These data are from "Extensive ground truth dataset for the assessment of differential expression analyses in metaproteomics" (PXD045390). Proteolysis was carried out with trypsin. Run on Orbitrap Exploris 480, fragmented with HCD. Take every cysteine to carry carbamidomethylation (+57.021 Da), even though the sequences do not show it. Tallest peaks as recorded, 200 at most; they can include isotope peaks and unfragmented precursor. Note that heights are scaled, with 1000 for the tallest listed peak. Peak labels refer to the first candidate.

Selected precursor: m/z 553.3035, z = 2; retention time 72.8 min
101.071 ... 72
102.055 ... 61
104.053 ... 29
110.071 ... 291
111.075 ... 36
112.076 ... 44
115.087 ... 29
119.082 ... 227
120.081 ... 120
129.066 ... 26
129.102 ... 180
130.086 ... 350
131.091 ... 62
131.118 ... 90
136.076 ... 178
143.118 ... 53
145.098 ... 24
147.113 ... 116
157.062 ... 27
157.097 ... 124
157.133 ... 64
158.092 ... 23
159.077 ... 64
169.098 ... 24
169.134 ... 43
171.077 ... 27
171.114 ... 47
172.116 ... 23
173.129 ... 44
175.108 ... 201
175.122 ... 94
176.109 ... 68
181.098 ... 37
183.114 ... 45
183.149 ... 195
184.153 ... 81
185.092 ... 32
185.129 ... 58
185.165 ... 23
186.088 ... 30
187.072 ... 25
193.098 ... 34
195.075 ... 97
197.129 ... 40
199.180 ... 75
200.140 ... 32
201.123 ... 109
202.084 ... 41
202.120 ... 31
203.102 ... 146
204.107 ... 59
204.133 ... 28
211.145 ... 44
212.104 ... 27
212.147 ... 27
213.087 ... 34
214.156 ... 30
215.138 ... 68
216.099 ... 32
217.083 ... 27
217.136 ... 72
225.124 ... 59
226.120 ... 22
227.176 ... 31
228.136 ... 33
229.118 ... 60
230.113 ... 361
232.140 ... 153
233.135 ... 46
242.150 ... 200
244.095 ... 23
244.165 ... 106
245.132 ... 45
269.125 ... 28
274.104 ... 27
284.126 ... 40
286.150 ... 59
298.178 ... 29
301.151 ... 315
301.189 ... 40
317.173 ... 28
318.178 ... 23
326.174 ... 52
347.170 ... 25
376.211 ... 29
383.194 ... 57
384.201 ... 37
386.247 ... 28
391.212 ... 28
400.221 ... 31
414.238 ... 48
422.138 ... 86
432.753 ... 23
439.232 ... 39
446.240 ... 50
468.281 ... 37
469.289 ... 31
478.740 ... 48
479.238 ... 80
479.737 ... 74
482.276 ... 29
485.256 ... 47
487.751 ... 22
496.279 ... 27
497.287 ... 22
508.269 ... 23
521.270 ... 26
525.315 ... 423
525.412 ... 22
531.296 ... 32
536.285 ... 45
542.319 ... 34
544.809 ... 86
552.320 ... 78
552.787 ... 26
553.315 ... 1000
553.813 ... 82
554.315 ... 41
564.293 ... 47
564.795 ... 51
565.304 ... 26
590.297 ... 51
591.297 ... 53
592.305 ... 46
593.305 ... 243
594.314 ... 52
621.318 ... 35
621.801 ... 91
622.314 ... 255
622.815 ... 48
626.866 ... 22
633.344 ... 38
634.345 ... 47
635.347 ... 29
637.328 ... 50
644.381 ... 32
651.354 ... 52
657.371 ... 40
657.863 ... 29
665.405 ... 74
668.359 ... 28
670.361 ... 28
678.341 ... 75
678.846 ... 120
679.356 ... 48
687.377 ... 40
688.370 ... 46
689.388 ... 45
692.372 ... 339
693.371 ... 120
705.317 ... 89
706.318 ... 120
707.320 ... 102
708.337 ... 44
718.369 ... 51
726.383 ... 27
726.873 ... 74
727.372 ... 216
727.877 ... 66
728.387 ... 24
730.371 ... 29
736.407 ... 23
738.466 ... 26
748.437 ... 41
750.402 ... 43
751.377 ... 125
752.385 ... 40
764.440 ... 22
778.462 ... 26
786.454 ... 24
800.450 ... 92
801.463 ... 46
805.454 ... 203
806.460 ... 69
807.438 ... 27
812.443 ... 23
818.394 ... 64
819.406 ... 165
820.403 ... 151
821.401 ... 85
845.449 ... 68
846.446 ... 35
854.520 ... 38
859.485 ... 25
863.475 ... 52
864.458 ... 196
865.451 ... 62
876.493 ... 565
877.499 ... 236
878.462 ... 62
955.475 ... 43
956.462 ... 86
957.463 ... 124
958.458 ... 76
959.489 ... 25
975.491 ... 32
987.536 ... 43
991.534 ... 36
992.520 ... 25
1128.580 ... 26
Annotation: 232.140 y2 | 347.170 y3 | 446.240 y4 | 593.305 y5 | 692.372 y6 | 805.454 y7 | 876.493 y8 | 230.113 b2 | 301.151 b3 | 414.238 b4 | 158.092 y1-NH3 | 212.104 b2-H2O | 213.087 b2-NH3 | 284.126 b3-NH3 | 496.279 b5-NH3 | 202.120 a2 | 101.071 imm(Q) | 120.081 imm(F) | 594.314 y5 M+1 | 693.371 y6 M+1 | 806.460 y7 M+1 | 877.499 y8 M+1
First choice: TQAIVFVDGR (prob. 0.99)
Modified residues: none
Error: -0.3 ppm
Bonds covered: 7 of 9
Order taken from the database: T1-Q2, G9-R10